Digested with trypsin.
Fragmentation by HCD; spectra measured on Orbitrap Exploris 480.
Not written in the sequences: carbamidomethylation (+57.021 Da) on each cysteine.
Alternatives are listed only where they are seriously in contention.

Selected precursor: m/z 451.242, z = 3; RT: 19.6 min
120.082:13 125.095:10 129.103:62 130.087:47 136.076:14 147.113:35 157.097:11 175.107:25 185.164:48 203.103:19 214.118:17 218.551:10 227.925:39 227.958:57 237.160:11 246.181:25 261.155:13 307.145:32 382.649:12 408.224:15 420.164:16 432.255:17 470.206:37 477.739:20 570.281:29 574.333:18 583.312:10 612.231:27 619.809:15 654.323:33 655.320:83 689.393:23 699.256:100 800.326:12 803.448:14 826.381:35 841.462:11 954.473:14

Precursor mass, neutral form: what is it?
Neutral mass: 1350.704 Da; formula: (m/z − 1.00728) × 3.

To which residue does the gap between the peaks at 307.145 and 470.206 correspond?
gap=163.061; residue=tyrosine (Y); residue mass=163.063

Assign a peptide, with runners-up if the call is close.
1) LVNAKGEAVYCK - 0.99

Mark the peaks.
- 129.103: y1-H2O+
- 185.164: a2+
- 130.087: y1-NH3+
- 470.206: y3+
- 147.113: y1+
- 826.381: y7+
- 307.145: y2+
- 570.281: y10++
- 477.739: y8++
- 619.809: y11++
- 136.076: immonium Y
- 954.473: y8+

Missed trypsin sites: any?
Count: 1. Location: after K5.

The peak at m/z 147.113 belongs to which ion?
m/z 147.113 is y1+: the last residue (K), charge 1+.

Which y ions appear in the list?
y1, y2, y3, y7, y8, y10 and y11.

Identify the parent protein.
Catalase (CAT, A0A0P6IZ76, Heterocephalus glaber), residues 222 to 233 (other genes whose proteins hold it: 1).